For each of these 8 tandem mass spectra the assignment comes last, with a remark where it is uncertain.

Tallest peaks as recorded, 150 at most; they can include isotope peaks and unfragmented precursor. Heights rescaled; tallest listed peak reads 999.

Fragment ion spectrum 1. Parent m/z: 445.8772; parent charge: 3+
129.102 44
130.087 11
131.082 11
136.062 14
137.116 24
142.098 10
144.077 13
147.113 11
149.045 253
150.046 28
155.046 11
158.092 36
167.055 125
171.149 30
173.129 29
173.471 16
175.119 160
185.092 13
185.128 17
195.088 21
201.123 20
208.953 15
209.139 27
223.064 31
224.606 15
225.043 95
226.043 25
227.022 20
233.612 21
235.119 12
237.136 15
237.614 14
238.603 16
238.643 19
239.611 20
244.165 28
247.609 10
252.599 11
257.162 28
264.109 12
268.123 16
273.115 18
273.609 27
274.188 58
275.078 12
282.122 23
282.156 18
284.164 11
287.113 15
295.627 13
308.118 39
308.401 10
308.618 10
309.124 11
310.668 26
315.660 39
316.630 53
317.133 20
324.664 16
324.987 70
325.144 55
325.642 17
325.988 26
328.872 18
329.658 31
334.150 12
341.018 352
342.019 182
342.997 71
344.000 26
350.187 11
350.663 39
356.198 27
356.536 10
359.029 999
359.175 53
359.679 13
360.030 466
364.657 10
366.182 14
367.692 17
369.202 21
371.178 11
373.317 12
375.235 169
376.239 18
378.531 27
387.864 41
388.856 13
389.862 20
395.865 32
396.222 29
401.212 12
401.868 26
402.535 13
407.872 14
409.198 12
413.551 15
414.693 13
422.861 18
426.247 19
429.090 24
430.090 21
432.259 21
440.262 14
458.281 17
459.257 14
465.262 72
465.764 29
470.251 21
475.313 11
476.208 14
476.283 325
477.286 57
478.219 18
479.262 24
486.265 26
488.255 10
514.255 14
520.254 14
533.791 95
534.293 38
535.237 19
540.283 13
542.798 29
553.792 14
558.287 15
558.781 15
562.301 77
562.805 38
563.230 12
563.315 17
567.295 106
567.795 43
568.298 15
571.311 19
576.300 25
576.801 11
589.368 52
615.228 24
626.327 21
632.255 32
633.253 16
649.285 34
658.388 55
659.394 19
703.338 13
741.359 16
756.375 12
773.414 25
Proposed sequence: NGHRDS[+79.9663]ITTVR
Certainty: very strong, 99%
Error: +0.4 ppm
Source protein: WAS/WASL-interacting protein family member 2 (WIPF2, Q8TF74)
Precursor neutral mass: 1334.610 Da
Ion assignments:
144.08	a2
155.05	b2-NH3
158.09	y1-NH3
175.12	y1
224.61	b4-NH3^2+
238.64	y4^2+
257.16	y2-NH3
274.19	y2
282.12	b5-NH3^2+
325.14	b6-H3PO4^2+
325.64	b6-H3PO4^2+ 13C
375.24	y3
376.24	y3 13C
388.86	y9^3+
409.20	int. HRD
459.26	y4-NH3
465.26	y8-H3PO4^2+
465.76	y8-H3PO4^2+ 13C
476.28	y4
477.29	y4 13C
514.26	y8^2+
533.79	y9-H3PO4^2+
534.29	y9-H3PO4^2+ 13C
562.30	y10-H3PO4^2+
562.81	y10-H3PO4^2+ 13C
563.23	b5-NH3
563.32	y10-H3PO4^2+ 13C2
589.37	y5
649.29	b6-H3PO4
658.39	y6-H3PO4
659.39	y6-H3PO4 13C
773.41	y7-H3PO4

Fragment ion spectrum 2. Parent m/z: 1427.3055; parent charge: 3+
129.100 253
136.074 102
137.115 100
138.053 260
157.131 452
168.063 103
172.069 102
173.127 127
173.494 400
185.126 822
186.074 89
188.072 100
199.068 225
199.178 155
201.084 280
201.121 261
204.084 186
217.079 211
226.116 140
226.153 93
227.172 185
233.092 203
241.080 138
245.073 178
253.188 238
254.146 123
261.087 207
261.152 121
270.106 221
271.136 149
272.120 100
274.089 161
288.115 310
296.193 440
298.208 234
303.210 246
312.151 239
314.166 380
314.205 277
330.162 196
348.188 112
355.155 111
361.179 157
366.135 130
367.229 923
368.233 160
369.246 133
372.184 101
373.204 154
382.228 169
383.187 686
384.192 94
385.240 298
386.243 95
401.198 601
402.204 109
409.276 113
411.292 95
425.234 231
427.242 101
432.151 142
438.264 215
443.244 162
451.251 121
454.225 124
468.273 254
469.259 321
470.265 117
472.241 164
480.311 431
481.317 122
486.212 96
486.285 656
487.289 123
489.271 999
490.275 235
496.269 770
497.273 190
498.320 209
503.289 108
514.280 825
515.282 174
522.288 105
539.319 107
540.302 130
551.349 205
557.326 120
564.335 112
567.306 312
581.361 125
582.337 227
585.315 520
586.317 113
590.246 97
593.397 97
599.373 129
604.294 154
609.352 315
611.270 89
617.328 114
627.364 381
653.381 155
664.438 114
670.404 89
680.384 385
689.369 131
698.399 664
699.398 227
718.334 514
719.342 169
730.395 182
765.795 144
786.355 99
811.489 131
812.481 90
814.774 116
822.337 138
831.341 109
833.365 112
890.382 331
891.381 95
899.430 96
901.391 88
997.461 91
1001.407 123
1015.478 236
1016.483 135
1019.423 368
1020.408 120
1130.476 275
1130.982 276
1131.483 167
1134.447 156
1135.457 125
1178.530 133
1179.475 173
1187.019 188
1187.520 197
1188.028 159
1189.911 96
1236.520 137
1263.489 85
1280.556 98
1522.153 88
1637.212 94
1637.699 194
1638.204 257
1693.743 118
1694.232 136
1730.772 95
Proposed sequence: unidentified
Precursor neutral mass: 4278.895 Da

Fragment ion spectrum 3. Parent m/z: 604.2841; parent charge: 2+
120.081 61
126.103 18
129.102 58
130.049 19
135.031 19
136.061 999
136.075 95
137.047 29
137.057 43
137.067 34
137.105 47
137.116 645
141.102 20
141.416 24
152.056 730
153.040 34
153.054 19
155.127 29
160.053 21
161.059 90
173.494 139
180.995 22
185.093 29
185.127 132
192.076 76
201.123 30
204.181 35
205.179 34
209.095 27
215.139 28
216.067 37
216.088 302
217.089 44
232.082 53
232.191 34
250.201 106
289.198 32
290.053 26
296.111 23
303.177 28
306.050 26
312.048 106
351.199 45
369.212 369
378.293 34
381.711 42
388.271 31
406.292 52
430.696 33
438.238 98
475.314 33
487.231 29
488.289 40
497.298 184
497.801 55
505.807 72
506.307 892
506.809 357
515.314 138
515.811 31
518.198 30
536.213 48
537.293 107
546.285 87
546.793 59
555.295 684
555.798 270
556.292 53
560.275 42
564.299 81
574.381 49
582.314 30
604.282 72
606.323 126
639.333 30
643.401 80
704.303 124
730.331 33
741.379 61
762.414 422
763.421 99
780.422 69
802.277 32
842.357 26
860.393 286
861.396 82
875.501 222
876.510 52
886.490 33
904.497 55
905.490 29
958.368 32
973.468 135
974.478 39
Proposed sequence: K[+8.0142]LGVS[+79.9663]VS[+79.9663]PSR[+10.0083]
Certainty: very strong, 99%
Error: +0.6 ppm
Source protein: Zinc finger CCCH domain-containing protein 18 (ZC3H18, Q86VM9)
Precursor neutral mass: 1206.554 Da
Ion assignments:
185.13	y1
232.19	b2-H2O
250.20	b2
351.20	y3-H2O
369.21	y3
378.29	a4
406.29	b4
430.70	y8-H3PO4^2+
438.24	y4-H3PO4
475.31	b5-H3PO4
518.20	y4-H2O
536.21	y4
555.30	precursor-H3PO4^2+
555.80	precursor-H3PO4^2+ 13C
556.29	precursor-H3PO4^2+ 13C2
574.38	b6-H3PO4
604.28	precursor^2+
704.30	y6-H3PO4
741.38	b7-H3PO4
802.28	y6
860.39	y8-H3PO4
861.40	y8-H3PO4 13C
958.37	y8
973.47	y9-H3PO4
974.48	y9-H3PO4 13C

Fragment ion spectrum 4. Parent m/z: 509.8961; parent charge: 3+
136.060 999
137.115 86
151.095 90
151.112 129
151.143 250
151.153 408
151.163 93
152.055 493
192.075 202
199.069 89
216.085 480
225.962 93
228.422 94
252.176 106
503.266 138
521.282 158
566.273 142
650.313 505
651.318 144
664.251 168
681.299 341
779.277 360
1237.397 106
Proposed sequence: unidentified
Precursor neutral mass: 1526.666 Da

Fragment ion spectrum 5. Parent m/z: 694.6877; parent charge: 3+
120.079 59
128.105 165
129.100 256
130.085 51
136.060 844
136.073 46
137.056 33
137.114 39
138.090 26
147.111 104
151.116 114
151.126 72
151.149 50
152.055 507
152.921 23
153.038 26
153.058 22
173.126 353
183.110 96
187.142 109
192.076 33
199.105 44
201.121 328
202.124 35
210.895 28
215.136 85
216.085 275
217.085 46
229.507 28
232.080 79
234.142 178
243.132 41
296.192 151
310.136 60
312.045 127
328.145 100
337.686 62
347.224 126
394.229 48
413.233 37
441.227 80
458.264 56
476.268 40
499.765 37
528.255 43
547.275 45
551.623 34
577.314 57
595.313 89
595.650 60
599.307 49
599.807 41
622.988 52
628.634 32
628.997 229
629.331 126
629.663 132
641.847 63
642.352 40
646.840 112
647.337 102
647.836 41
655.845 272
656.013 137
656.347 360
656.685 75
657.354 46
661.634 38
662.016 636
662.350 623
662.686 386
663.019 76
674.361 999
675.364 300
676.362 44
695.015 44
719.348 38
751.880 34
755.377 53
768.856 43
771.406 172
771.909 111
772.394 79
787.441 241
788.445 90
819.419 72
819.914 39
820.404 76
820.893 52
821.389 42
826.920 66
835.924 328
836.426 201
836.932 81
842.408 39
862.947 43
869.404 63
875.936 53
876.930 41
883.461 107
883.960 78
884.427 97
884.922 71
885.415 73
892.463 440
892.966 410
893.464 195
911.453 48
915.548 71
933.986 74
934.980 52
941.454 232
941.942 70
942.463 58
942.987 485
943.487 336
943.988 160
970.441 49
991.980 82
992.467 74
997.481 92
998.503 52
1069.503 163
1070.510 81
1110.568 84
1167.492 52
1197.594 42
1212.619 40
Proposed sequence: VTLEARNS[+79.9663]SEKLPTELSK
Certainty: moderate, 65%
Also possible: VTLEARNSS[+79.9663]EKLPTELSK (very weak, 35%)
Source protein: Coilin (COIL, P38432)
Precursor neutral mass: 2081.041 Da
Ion assignments for the first candidate:
129.10	y1-H2O
130.09	y1-NH3
147.11	y1
173.13	a2
183.11	b2-H2O
187.14	int. TL-CO
199.11	int. PT
201.12	b2
202.12	b2 13C
215.14	int. TL
234.14	y2
243.13	int. LE
296.19	b3-H2O
310.14	int. PTE-H2O
328.15	int. PTE
337.69	y6^2+
347.22	y3
394.23	y7^2+
441.23	int. LPTE
458.26	y8^2+
476.27	y4
528.26	int. PTELS
577.31	y5
599.31	b11-H3PO4^2+
599.81	b11-H3PO4^2+ 13C
655.85	b12-H3PO4^2+
656.35	y6-H2O
657.35	y6-H2O 13C
662.02	precursor-H3PO4^3+
662.35	precursor-H3PO4^3+ 13C
662.69	precursor-H3PO4^3+ 13C2
663.02	precursor-H3PO4^3+ 13C3
674.36	y6
675.36	y6 13C
676.36	y6 13C2
771.41	y14-H3PO4^2+
771.91	y14-H3PO4^2+ 13C
787.44	y7
788.45	y7 13C
819.42	b15-H3PO4^2+
819.91	b15-H3PO4^2+ 13C
820.40	y14^2+
820.89	y14^2+ 13C
821.39	y14^2+ 13C2
835.92	y15-H3PO4^2+
836.43	y15-H3PO4^2+ 13C
836.93	y15-H3PO4^2+ 13C2
892.46	y16-H3PO4^2+
892.97	y16-H3PO4^2+ 13C
893.46	y16-H3PO4^2+ 13C2
915.55	y8
941.45	y16^2+
941.94	y16^2+ 13C
942.99	y17-H3PO4^2+
943.49	y17-H3PO4^2+ 13C
943.99	y17-H3PO4^2+ 13C2
991.98	y17^2+
992.47	y17^2+ 13C
1069.50	b10-H3PO4
1070.51	b10-H3PO4 13C
1167.49	b10
1197.59	b11-H3PO4

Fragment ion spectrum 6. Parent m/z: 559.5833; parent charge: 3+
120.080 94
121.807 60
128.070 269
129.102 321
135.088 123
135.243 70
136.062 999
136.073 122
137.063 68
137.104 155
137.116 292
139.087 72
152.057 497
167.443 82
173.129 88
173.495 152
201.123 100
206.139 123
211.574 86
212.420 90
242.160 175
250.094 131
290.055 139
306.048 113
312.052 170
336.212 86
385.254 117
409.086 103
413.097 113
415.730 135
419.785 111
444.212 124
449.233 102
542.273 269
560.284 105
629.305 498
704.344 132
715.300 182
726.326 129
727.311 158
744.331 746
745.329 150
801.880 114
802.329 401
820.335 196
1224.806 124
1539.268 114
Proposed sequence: no peptide assigned
Precursor neutral mass: 1675.728 Da

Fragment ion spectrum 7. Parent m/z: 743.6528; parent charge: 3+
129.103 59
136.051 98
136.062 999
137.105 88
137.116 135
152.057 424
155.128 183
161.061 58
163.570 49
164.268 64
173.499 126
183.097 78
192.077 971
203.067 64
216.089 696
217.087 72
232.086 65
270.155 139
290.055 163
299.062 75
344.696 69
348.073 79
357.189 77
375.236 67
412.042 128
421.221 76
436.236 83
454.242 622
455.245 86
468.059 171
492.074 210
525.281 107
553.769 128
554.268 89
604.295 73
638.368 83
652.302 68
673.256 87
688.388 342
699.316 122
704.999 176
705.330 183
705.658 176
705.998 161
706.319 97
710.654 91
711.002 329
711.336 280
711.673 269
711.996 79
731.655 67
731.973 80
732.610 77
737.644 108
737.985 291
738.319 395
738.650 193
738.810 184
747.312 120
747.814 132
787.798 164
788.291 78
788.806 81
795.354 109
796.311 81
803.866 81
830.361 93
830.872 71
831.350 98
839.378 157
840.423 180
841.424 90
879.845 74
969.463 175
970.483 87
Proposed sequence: QR[+10.0083]GSETGS[+79.9663]ETHESDLAPSDK[+8.0142]
Certainty: moderate, 65%
Also possible: QR[+10.0083]GS[+79.9663]ETGSETHESDLAPSDK[+8.0142] (very weak, 20%); QR[+10.0083]GSET[+79.9663]GSETHESDLAPSDK[+8.0142] (very weak, 10%); QR[+10.0083]GSETGSET[+79.9663]HESDLAPSDK[+8.0142] (very weak, 5%)
Source protein: Protein PRRC2A (PRRC2A, P48634)
Precursor neutral mass: 2227.937 Da
Ion assignments for the first candidate:
137.12	y1-H2O
155.13	y1
270.16	y2
357.19	y3
421.22	b4-H2O
436.24	y4-H2O
454.24	y4
455.25	y4 13C
525.28	y5
553.77	y10^2+
554.27	y10^2+ 13C
604.30	y11^2+
638.37	y6
652.30	b6-NH3
711.00	precursor-H3PO4^3+
711.34	precursor-H3PO4^3+ 13C
711.67	precursor-H3PO4^3+ 13C2
712.00	precursor-H3PO4^3+ 13C3
737.64	precursor-H2O^3+
737.99	precursor-NH3^3+
738.32	precursor-NH3^3+ 13C
738.65	precursor-NH3^3+ 13C2
747.31	b14-H3PO4^2+
747.81	b14-H3PO4^2+ 13C
787.80	b14-NH3^2+
788.29	b14-NH3^2+ 13C
788.81	b14-NH3^2+ 13C2
795.35	b8-H3PO4
796.31	b14^2+
803.87	b15-H3PO4^2+
831.35	y15^2+
839.38	b16-H3PO4^2+
840.42	y8
841.42	y8 13C
879.85	b16-NH3^2+
969.46	y9

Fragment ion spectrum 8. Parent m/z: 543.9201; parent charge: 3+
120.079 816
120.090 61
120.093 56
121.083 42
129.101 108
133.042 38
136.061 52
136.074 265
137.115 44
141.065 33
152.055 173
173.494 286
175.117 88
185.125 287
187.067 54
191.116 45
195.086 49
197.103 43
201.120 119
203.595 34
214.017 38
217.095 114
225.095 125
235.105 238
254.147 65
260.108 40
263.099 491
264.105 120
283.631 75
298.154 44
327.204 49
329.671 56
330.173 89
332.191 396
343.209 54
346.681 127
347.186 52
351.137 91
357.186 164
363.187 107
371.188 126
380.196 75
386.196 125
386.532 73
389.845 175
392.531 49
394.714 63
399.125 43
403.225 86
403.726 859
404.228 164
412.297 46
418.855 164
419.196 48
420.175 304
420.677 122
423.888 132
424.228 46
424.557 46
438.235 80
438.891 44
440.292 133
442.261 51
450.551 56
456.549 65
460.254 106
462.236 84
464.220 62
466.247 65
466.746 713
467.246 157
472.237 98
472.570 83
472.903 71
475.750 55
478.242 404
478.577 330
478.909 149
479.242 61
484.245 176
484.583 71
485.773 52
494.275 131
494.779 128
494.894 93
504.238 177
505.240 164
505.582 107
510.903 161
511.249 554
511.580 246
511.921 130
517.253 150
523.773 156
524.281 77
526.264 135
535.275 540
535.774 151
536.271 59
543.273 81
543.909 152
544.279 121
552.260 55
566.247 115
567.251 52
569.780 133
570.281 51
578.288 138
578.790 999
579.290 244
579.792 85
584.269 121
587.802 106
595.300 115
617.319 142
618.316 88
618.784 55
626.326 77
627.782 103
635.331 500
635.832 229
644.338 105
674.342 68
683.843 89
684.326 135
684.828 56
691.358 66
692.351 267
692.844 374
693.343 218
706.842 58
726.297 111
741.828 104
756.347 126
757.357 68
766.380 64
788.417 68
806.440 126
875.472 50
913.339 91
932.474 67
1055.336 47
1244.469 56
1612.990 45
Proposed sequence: FDLSHGS[+79.9663]PQMVR[+10.0083]R[+10.0083]
Certainty: very strong, 99%
Error: -0.8 ppm
Source protein: Kinase suppressor of Ras 1 (KSR1, Q8IVT5)
Precursor neutral mass: 1628.738 Da
Ion assignments:
120.08	imm. F
121.08	imm. F 13C
185.13	y1
195.09	int. HG
197.10	int. SH-CO
201.12	int. LS
225.10	int. SH
235.11	a2
263.10	b2
264.11	b2 13C
346.68	y5-NH3^2+
347.19	y5-NH3^2+ 13C
403.73	y6^2+
404.23	y6^2+ 13C
418.86	y10^3+
419.20	y10^3+ 13C
438.24	y7-H3PO4^2+
456.55	y11^3+
466.75	y8-H3PO4^2+
467.25	y8-H3PO4^2+ 13C
494.89	y12^3+
511.25	precursor-H3PO4^3+
511.58	precursor-H3PO4^3+ 13C
511.92	precursor-H3PO4^3+ 13C2
535.28	y9-H3PO4^2+
535.77	y9-H3PO4^2+ 13C
536.27	y9-H3PO4^2+ 13C2
543.91	precursor^3+
578.79	y10-H3PO4^2+
579.29	y10-H3PO4^2+ 13C
579.79	y10-H3PO4^2+ 13C2
584.27	y9^2+
618.78	y10-H2O^2+
627.78	y10^2+
635.33	y11-H3PO4^2+
635.83	y11-H3PO4^2+ 13C
674.34	b12-H3PO4^2+
684.33	y11^2+
684.83	y11^2+ 13C
692.35	y5-NH3
692.84	y12-H3PO4^2+
693.34	y12-H3PO4^2+ 13C
726.30	b7-H3PO4
741.83	y12^2+
806.44	y6
875.47	y7-H3PO4
932.47	y8-H3PO4

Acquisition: The sample material stems from Homo sapiens. Recorded on Orbitrap Fusion.